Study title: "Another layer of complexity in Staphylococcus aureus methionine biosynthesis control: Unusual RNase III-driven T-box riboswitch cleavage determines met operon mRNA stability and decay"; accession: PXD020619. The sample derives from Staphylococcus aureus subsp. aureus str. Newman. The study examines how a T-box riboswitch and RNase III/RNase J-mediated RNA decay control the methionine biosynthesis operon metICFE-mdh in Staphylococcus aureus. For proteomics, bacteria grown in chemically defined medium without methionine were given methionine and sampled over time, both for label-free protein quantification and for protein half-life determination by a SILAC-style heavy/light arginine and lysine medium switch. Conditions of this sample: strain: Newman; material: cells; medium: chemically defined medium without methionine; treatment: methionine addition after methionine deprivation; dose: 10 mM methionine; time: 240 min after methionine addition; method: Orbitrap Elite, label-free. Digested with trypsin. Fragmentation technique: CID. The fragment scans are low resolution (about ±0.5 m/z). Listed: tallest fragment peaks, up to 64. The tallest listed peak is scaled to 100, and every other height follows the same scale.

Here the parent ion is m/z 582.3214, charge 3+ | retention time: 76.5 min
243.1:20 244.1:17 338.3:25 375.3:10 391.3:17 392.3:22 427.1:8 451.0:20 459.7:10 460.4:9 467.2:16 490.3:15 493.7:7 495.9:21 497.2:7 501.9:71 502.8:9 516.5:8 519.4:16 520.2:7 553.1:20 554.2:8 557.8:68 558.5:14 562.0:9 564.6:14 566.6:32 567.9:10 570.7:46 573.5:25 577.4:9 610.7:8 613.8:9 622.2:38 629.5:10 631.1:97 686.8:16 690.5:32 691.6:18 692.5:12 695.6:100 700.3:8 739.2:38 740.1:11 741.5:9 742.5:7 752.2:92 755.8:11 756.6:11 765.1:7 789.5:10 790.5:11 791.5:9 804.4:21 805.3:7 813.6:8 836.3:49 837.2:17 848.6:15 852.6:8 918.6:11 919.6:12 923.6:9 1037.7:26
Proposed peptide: EILEEQKANISVFPK
Estimated probability: 99%
Modified residues: none | Mass error: +1.0 ppm | Matched intensity: 46% | Cleavages seen: 10 of 14 | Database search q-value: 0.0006 | Protein: Pyruvate kinase (pyk, Q99TG5) | Residues: 205-219 | Protein's organism: Staphylococcus aureus | Order not fixed by the main ion series: E1-I2, Q6-A8, P14-K15
What each peak is: 244.1 y_2, 391.3 y_3, 490.3 y_4, 577.4 y_5, 690.5 y_6, 804.4 y_7, 566.6 y_10(2+), 631.1 y_11(2+), 695.6 y_12(2+), 752.2 y_13(2+), 501.9 y_13(3+), 243.1 b_2, 338.3 b_3-H2O, 467.2 b_4-H2O, 852.6 b_7-H2O, 519.4 b_9-H2O(2+), 691.6 y_6 13C, 805.3 y_7 13C